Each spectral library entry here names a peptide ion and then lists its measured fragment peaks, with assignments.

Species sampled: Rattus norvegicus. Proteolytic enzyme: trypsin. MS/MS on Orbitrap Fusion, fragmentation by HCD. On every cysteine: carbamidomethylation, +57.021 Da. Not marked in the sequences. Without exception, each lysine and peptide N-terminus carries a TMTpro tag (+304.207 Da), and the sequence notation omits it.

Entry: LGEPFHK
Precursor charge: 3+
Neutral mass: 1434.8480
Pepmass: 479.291
m/z|intensità|assegnazione
120.081|6|immonium F
141.102|2|
155.093|3|
156.077|12|
170.045|2|
175.119|3|
187.072|5|int(GE)
217.134|12|int(PF-CO)
228.929|3|
230.170|18|
232.178|2|
233.181|3|
242.945|2|
245.129|4|int(PF)
248.194|3|
255.145|2|
257.140|2|int(FH-CO)
285.135|5|int(FH)
285.688|2|
293.194|2|
294.693|37|y2(2+)
305.215|26|whole tag
321.930|4|
323.909|5|
324.130|2|
337.925|2|
339.921|3|
341.883|2|
359.217|3|
359.922|5|
368.227|4|y3(2+)
382.187|4|int(PFH)
388.288|16|
390.303|12|a1
400.198|2|
401.862|10|
414.229|2|
418.299|35|b1
430.253|4|
432.253|4|
434.259|3|
434.293|2|y1-NH3
450.316|5|
451.320|81|y1
461.305|3|
475.320|34|b2
502.280|2|
539.315|2|
570.369|4|y2-H2O
576.368|26|a3
588.379|27|y2
603.361|5|
604.363|100|b3
674.374|2|
676.377|3|
701.417|7|b4
735.448|6|y3
783.401|2|
799.422|3|
800.426|4|
801.423|6|
820.490|13|a5
832.500|6|y4
848.484|10|b5
$$$$
Probability: 0.99

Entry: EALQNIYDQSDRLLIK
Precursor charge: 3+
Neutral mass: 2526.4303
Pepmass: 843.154
m/z|intensità|assegnazione
120.081|20|
136.076|24|immonium Y
175.119|13|
176.160|8|
230.171|57|
233.181|10|
248.194|13|
294.197|8|
305.214|43|whole tag
323.225|16|
337.151|8|
348.257|9|
388.288|11|
392.246|10|
404.284|7|
406.262|16|a1
418.299|12|
420.242|31|
434.257|65|b1
442.275|7|
451.321|100|y1
451.338|7|
473.842|11|y5(2+)
474.342|14|
477.300|7|a2
489.335|11|
505.294|49|b2
522.358|12|
564.405|21|y2
590.384|7|a3
602.385|7|
618.379|36|b3
638.900|13|y8(2+)
639.401|16|y8(2+) isotope
677.490|11|y3
717.512|8|
723.748|22|
723.782|9|
731.462|10|
746.437|23|b4
788.547|11|
789.553|29|
860.481|30|b5
947.676|9|
973.565|20|b6
991.609|7|
1102.643|16|
1118.666|12|
1119.668|41|
1177.649|7|
1185.660|22|
1555.869|12|
1625.889|7|
1841.011|7|
1893.007|8|
1937.047|12|
1975.743|7|
2141.149|8|
2194.171|9|
2195.156|15|
2211.185|16|
2212.187|28|
2214.384|9|
2317.418|7|
$$$$
Probability: 0.99

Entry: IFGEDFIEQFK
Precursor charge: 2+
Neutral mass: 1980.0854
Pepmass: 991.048
m/z|intensità|assegnazione
120.081|11|immonium F
173.149|4|
176.159|2|
178.166|2|
179.169|3|
230.170|29|
232.177|6|
233.165|3|int(FI-CO)
233.180|9|
235.107|2|int(DF-CO)
240.098|2|
248.193|4|
261.159|2|int(FI)
263.102|4|int(DF)
302.098|4|int(GED)
304.210|2|
304.230|6|
305.214|60|whole tag
334.139|3|int(FGE)
369.225|2|
376.186|2|int(DFI)
388.287|8|
389.300|2|
390.303|72|a1
405.213|3|
417.295|3|
418.298|100|b1
431.155|2|
449.166|11|int(FGED)
451.319|52|y1
480.257|3|
516.244|2|
517.229|2|
537.371|7|a2
551.213|2|
562.250|2|
565.366|24|b2
568.239|2|
596.234|4|
598.388|35|y2
622.388|11|b3
708.436|6|y3-H2O
709.318|3|
709.419|13|y3-NH3
723.435|6|a4
726.446|15|y3
751.430|15|b4
837.478|6|y4-H2O
855.489|18|y4
866.457|64|b5
968.573|6|y5
985.530|12|a6
1013.525|34|b6
1098.615|6|y6-NH3
1115.641|9|y6
1126.609|15|b7
1230.667|3|y7
1255.652|13|b8
1272.678|4|
1383.710|7|b9
1416.731|3|y9
1563.800|3|y10
1820.955|2|
1824.970|3|
$$$$
Probability: 0.99

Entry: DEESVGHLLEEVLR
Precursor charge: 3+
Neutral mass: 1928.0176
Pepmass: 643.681
m/z|intensità|assegnazione
120.081|6|
122.072|5|
136.076|12|
150.067|6|
156.113|8|
158.093|13|y1-NH3
167.093|35|int(GH-CO)
175.119|52|y1
178.061|9|
195.088|30|int(GH)
199.181|5|int(LL-CO)
215.140|3|int(LE-CO)
223.156|15|int(HL-CO)
227.176|4|int(LL)
230.171|5|
241.082|5|int(EE-H2O)
243.134|10|int(LE)
251.151|15|int(HL)
259.093|10|int(EE)
271.177|16|y2-NH3
288.203|7|y2
308.172|12|int(GHL)
340.151|4|int(EEV-H2O)
346.224|5|
358.161|6|int(EEV)
370.245|5|y3-NH3
372.177|13|int(LEE)
387.272|29|y3
420.242|35|b1
451.321|11|
471.246|7|int(LEEV)
485.261|5|int(LLEE)
504.796|6|y8(2+)
515.761|16|
515.788|5|
516.315|34|y4
521.290|5|a2
529.758|18|b7(2+)
549.285|26|b2
566.347|6|
584.330|4|
586.299|6|b8(2+)
627.347|4|y5-H2O
645.358|36|y5
650.333|7|a3
678.327|36|b3
737.365|12|a4
747.349|33|b4-H2O
758.442|100|y6
765.359|58|b4
778.411|3|
787.428|4|
818.422|3|
836.433|13|a5
846.417|14|b5-H2O
864.427|21|b5
871.526|75|y7
903.437|4|b6-H2O
920.445|4|
921.450|83|b6
1008.585|12|y8
1065.607|32|y9
1164.674|5|y10
1251.707|6|y11
$$$$
Probability: 0.99